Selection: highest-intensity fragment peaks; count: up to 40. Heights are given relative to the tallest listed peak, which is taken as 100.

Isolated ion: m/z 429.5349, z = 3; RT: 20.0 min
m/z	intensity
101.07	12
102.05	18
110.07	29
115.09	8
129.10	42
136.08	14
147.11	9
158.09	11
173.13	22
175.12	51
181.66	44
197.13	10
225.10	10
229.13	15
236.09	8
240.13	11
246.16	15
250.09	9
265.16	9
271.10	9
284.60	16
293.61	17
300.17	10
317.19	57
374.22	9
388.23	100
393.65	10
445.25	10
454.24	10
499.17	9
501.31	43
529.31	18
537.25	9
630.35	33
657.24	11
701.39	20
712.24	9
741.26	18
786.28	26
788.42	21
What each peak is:
Imm-E	102.05
Imm-H	110.07
y1-NH3	158.09
y1	175.12
internal SH	225.10
y2-NH3	229.13
y2	246.16
b4++	250.09
b5-H2O++	284.60
b5++	293.61
y3-NH3	300.17
y3	317.19
y4	388.23
b7++	393.65
y9-H2O++	454.24
b4	499.17
y5	501.31
y6	630.35
b6	657.24
y7	701.39
b7	786.28
y8	788.42
Peptide matches:
1) (cam)-C(cam)GSHSAELAAAR, probability 50%
2) C(cam)GSH(cam)SAELAAAR, probability 20%
3) another sequence or form, probability 30%
Measured neutral mass: 1285.583 Da

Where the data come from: Origin (species): Mus musculus. Recorded for this sample: material: keratinocytes; genotype: Cre-inducible TurboID-MAP3K1 transgenic. The proteins had been digested by trypsin. Fragmentation: HCD; instrument: Orbitrap Eclipse.